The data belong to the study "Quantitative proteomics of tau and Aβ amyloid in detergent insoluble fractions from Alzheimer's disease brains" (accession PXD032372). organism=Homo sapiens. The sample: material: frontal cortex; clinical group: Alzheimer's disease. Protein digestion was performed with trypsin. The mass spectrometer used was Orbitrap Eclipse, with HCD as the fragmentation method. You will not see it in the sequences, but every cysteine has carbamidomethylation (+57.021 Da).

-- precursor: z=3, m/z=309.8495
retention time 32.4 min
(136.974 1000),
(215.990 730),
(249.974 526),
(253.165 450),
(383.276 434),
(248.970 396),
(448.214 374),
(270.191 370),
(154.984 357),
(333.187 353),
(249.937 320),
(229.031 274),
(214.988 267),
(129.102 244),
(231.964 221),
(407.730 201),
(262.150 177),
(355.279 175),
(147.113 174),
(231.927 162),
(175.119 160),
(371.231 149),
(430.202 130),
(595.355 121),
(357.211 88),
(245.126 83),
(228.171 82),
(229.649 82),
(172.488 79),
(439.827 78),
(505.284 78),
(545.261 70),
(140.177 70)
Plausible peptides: {"LRLPDASR": "99%"}
Modifications: none
Theoretical neutral mass: 926.5298 Da
Matched intensity: 37%
Cleavages seen: 7 of 7
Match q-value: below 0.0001
Organism: Homo sapiens
Precursor neutral mass: 926.527 Da
Order not fixed by the main ion series: none
Peak annotations:
y1	175.119
y2-17	245.126
b2-17	253.165
y2	262.150
b2	270.191
y3	333.187
a3	355.279
b3	383.276
y7^2+	407.730
y4-18	430.202
y4	448.214
y5	545.261
b5	595.355